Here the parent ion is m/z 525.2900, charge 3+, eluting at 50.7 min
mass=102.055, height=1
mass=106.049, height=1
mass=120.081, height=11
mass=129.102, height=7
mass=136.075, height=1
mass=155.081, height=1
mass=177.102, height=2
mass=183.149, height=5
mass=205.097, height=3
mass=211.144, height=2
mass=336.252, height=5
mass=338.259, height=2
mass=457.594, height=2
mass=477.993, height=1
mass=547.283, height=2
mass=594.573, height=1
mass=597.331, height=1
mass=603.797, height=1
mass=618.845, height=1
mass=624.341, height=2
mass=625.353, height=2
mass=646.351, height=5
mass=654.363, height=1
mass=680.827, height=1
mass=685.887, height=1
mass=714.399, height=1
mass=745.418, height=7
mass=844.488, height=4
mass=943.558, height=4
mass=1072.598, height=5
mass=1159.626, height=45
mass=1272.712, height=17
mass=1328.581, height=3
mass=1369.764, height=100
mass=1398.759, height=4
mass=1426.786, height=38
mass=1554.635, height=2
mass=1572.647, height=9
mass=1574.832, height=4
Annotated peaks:
m/z 547.283: y4
m/z 646.351: y5
m/z 745.418: y6
m/z 844.488: y7
m/z 943.558: y8
m/z 1072.598: y9
m/z 1159.626: y10
m/z 1272.712: y11
m/z 1369.764: y12
m/z 205.097: b2
m/z 177.102: a2
m/z 155.081: int. GP
m/z 183.149: int. PI-28
m/z 211.144: int. PI
m/z 625.353: int. PISEVV
m/z 102.055: immonium E
m/z 120.081: immonium F
ID: FGPISEVVVVKDRE (99%)
Chemical formula: C71H116N18O22
Calculated monoisotopic mass: 1572.8512 Da
Precursor mass error: -1.9 ppm
Matched intensity: 70%
Bonds covered: 9 of 13
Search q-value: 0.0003
Protein: RNA binding motif protein 3 (RBM3, F6RBQ9)
Residues: 29-42
Protein's organism: Bos taurus
Precursor neutral mass: 1572.848 Da
Order taken from the database: F1-G2, K11-E14

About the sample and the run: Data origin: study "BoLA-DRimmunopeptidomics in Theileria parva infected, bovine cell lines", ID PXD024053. Sample: Bos taurus. Immunopeptidomics of Theileria parva-infected bovine lymphocyte cell lines with defined BoLA genotypes, to identify parasite peptides presented by BoLA-I and BoLA-DR as candidate T-cell antigens. These runs hold BoLA-DR (ILA-21) eluted peptides from individual cell lines, split into pooled odd and even HPLC fractions. Measurement was carried out with no protease digestion.